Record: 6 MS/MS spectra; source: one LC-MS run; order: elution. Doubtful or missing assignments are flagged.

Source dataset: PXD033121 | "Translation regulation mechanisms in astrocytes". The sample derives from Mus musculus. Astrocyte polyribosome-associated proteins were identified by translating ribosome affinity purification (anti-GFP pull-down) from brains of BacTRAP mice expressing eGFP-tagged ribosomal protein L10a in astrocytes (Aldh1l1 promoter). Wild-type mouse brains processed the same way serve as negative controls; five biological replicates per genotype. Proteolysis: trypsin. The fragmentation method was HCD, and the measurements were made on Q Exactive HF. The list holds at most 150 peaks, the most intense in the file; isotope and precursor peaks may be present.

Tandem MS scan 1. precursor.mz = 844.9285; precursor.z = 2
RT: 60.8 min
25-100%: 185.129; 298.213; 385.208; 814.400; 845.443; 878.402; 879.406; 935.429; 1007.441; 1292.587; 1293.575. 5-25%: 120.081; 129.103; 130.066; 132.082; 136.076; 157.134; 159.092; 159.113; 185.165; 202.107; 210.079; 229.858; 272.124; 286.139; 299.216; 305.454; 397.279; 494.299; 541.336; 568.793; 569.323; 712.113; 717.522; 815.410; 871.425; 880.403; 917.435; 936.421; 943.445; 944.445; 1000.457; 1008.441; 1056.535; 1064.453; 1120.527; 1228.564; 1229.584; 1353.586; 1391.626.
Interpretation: AILVD[+57.0215]LEPGTM[+15.9949]DSVR
P(correct): 0.30
Lower-ranked matches: AILVD[+57.0215]LEP[+15.9949]GTMDSVR [0.10]; anything else [0.60]
These differ only in where the modification sits.
Annotated peaks, taking the likeliest candidate: {"878.40": "y8", "298.21": "b3", "185.13": "b2", "1292.59": "y11", "879.41": "y8 13C", "814.40": "y8-CH4SO", "385.21": "internal LVD[+57.0215]", "1007.44": "y9", "157.13": "a2", "286.14": "internal D[+57.0215]L", "1120.53": "y10", "943.45": "y9-CH4SO", "1008.44": "y9 13C", "815.41": "y8-CH4SO 13C", "299.22": "b3 13C", "272.12": "internal VD[+57.0215]", "880.40": "y8 13C2", "1391.63": "y12", "1056.54": "y10-CH4SO", "397.28": "b4", "569.32": "b5", "944.45": "y9-CH4SO 13C", "541.34": "a5"}

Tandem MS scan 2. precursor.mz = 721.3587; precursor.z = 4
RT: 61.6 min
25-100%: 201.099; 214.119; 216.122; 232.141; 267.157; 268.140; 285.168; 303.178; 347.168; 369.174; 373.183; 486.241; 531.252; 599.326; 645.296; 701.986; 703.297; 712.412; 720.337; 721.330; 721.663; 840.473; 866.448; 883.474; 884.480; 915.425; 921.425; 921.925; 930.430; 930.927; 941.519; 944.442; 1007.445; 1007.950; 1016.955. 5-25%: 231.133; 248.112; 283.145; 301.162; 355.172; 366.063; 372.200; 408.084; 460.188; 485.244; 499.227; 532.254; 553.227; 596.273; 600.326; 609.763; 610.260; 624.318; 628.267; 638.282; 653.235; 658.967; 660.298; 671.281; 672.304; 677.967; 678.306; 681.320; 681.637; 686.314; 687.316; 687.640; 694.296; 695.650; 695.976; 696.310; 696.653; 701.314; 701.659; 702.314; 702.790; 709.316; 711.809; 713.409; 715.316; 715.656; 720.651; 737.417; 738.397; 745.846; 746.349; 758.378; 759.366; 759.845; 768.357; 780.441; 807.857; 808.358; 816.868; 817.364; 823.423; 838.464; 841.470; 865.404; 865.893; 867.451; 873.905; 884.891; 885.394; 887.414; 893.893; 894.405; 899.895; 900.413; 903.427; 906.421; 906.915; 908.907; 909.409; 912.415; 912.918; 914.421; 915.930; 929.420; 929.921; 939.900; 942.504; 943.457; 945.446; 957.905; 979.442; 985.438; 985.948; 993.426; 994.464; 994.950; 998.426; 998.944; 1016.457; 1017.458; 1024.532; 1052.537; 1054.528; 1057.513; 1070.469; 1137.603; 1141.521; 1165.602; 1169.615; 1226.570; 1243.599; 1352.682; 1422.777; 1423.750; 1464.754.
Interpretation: QRPGQGLEWIGYINPGNGYINYNEK at M+2
P(correct): 0.60
Lower-ranked matches: anything else [0.40]
Annotated peaks: {"285.17": "b2", "866.45": "b8", "268.14": "b2-NH3", "267.16": "b2-H2O", "906.42": "y16-NH3^2", "1024.53": "a9", "737.42": "b7", "867.45": "b8 13C", "1052.54": "b9", "906.92": "y16-NH3^2 13C", "1165.60": "b10", "943.46": "y7", "624.32": "b6"}

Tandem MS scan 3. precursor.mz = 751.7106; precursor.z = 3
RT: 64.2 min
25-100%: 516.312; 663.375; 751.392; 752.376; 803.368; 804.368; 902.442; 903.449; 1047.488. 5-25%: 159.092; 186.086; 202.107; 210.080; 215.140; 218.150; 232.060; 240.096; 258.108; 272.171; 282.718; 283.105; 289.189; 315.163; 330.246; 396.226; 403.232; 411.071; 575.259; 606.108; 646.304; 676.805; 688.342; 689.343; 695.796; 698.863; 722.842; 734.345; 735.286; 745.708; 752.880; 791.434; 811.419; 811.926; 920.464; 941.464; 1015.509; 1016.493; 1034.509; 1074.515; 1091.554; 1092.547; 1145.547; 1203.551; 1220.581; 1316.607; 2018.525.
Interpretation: ANEVEQ[+0.9840]M[+15.9949]IRDLEASIARYK
P(correct): 0.65
Lower-ranked matches: anything else [0.35]
Annotated peaks: {"920.46": "y15^2", "1203.55": "b10", "1034.51": "y17^2", "1091.55": "y18^2", "791.43": "y13^2", "745.71": "parent-H2O^3", "396.23": "y7-NH3^2", "1316.61": "b11", "186.09": "b2"}

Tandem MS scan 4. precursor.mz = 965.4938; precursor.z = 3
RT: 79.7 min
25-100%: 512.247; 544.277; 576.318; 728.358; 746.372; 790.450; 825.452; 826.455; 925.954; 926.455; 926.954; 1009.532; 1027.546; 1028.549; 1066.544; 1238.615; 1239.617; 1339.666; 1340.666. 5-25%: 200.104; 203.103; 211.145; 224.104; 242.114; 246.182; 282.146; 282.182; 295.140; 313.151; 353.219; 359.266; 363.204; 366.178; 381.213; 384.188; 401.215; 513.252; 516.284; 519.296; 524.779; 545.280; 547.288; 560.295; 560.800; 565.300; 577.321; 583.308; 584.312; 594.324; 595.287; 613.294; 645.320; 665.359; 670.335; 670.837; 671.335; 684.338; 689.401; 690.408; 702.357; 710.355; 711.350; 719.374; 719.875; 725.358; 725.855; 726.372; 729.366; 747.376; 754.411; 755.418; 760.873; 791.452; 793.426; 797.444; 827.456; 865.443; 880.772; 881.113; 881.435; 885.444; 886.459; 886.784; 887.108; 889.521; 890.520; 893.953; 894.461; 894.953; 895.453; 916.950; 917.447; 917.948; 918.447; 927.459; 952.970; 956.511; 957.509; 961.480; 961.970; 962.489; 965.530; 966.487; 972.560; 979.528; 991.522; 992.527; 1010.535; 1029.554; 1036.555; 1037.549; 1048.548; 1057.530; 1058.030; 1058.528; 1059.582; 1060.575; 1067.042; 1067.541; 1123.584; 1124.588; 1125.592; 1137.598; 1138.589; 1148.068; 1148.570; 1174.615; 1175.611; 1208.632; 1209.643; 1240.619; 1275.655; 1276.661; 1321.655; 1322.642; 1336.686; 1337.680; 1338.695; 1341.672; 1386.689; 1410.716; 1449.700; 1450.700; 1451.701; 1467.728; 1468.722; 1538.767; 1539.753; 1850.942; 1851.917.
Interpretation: unidentified

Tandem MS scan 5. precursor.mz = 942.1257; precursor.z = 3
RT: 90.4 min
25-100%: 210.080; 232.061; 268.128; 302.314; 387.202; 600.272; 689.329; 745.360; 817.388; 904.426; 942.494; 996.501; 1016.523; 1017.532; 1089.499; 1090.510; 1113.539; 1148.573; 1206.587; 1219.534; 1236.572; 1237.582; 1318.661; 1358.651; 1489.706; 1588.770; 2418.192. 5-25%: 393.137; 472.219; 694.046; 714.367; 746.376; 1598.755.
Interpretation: [+26.0157]-SGPFGQIFRPDNFVFGQSGAGNNWAK
P(correct): 0.35
Lower-ranked matches: anything else [0.65]
Annotated peaks: {"1236.57": "y12", "1016.52": "b9", "817.39": "y8", "1089.50": "y11", "904.43": "y9", "600.27": "b6", "745.36": "b13^2", "1237.58": "y12 13C", "387.20": "y3-NH3", "1090.51": "y11 13C", "1489.71": "b13", "1017.53": "b9 13C", "1588.77": "b14", "689.33": "y6", "268.13": "b3", "1219.53": "y12-NH3", "472.22": "b5"}

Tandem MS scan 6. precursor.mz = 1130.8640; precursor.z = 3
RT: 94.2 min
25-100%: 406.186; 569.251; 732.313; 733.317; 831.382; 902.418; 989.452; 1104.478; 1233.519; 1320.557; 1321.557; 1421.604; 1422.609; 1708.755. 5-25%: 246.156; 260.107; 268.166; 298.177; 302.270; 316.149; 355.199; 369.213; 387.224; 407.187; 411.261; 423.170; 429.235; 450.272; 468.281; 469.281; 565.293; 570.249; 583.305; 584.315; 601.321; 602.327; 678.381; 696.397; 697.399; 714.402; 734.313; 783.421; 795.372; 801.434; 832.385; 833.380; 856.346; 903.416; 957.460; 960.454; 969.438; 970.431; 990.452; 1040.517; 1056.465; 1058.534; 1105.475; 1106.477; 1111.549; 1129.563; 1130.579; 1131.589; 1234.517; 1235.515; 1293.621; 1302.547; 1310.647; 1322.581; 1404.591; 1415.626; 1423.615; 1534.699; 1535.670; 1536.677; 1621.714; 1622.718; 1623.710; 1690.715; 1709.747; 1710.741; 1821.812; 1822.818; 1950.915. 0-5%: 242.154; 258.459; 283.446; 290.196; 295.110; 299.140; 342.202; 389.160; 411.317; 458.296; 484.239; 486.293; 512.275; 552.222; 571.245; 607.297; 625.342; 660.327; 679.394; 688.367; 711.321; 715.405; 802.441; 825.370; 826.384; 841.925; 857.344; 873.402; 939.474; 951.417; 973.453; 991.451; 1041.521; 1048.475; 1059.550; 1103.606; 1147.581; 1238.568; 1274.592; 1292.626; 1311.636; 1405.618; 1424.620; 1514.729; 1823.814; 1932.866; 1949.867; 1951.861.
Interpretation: ATLTVDKSSSTAYMQLSSPTSEDSAVYYC[+57.0215]AR at M+1
P(correct): 0.85
Lower-ranked matches: anything else [0.15]
Formula: C143H225N37O54S2; Matched intensity: 62%
Annotated peaks: {"732.31": "y5", "1421.60": "y12", "1320.56": "y11", "569.25": "y4", "1422.61": "y12 13C", "1321.56": "y11 13C", "1104.48": "y9", "831.38": "y6", "733.32": "y5 13C", "406.19": "y3", "1233.52": "y10", "989.45": "y8", "902.42": "y7", "1423.62": "y12 13C2", "1105.48": "y9 13C", "468.28": "b5-H2O", "601.32": "b6", "1234.52": "y10 13C", "990.45": "y8 13C", "570.25": "y4 13C", "369.21": "b4-H2O", "246.16": "y2", "903.42": "y7 13C", "832.39": "y6 13C", "583.31": "b6-H2O", "387.22": "b4", "260.11": "internal MQ", "268.17": "b3-H2O", "1106.48": "y9 13C2", "1235.52": "y10 13C2", "602.33": "b6 13C", "469.28": "b5-H2O 13C", "423.17": "internal YMQ", "1302.55": "y11-H2O", "429.24": "internal LTVD", "407.19": "y3 13C", "316.15": "internal TVD", "389.16": "y3-NH3", "991.45": "y8 13C2", "458.30": "a5", "1424.62": "y12 13C3", "486.29": "b5", "552.22": "y4-NH3", "295.11": "internal YM"}